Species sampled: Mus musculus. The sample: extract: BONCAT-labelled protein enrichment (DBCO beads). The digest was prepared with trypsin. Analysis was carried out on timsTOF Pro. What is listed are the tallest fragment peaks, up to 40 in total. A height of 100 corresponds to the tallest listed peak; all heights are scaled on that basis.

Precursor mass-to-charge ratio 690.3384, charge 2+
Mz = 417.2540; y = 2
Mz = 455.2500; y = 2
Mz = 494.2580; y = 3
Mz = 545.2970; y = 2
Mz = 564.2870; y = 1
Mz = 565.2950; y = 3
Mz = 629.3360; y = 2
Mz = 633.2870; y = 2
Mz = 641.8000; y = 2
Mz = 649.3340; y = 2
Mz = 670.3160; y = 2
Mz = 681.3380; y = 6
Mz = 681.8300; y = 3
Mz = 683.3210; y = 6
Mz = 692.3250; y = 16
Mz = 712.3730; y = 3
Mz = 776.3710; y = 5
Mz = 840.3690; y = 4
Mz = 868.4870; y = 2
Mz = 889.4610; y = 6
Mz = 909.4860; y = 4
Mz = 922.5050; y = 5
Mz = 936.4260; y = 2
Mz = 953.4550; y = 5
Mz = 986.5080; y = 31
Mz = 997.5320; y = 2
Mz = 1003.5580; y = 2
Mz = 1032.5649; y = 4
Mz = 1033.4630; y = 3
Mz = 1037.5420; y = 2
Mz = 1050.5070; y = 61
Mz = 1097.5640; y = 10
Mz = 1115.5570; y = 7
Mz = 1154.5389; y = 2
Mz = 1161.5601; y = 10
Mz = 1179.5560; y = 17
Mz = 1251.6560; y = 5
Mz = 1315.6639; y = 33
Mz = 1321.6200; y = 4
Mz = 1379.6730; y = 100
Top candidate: SLEPLM[Oxidation]EM[Oxidation]NKR
Est. probability: 99%
Mods: oxidation on M6 and oxidation on M8
Elemental formula: C56H98N16O20S2
Mass error: +2.7 ppm
Share of listed intensity explained: 69%
Backbone bonds with an ion: 6 of 10
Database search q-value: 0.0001
Protein match: Disks large homolog 2 (Dlg2, Q91XM9)
Species: Mus musculus
Matched peaks: 417.2540: y3+; 564.2870: y4+; 629.3360: y5-CH4SO+; 681.3380: parent-H2O++; 681.8300: parent-NH3++; 776.3710: y6-CH4SO+; 840.3690: y6+; 889.4610: y7-CH4SO+; 936.4260: y7-NH3+; 953.4550: y7+; 986.5080: y8-CH4SO+; 1033.4630: y8-NH3+; 1050.5070: y8+; 1115.5570: y9-CH4SO+; 1161.5601: y9-H2O+; 1179.5560: y9+; 1379.6730: parent+